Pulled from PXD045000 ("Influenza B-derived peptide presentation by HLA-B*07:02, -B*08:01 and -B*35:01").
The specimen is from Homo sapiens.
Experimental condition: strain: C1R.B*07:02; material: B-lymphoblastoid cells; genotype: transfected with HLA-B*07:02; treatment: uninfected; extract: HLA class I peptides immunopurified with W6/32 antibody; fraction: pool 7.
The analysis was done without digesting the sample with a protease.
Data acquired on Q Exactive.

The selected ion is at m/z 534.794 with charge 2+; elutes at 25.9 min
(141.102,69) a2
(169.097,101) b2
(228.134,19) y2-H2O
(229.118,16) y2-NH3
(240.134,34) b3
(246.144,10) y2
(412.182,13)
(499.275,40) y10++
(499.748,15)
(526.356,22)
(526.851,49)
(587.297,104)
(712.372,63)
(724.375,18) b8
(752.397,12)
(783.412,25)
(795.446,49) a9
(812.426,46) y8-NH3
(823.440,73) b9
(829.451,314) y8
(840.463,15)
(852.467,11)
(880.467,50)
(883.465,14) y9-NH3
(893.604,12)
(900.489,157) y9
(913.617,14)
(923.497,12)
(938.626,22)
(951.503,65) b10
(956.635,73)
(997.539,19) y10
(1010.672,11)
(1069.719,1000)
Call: APAPSRGSVQV
Chance of being right: 99%
Modified residues: none; Elemental formula: C45H77N15O15; Intensity explained: 41%; Bond coverage: 6 of 10; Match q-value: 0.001; Taxon: Homo sapiens; Measured neutral mass: 1067.573 Da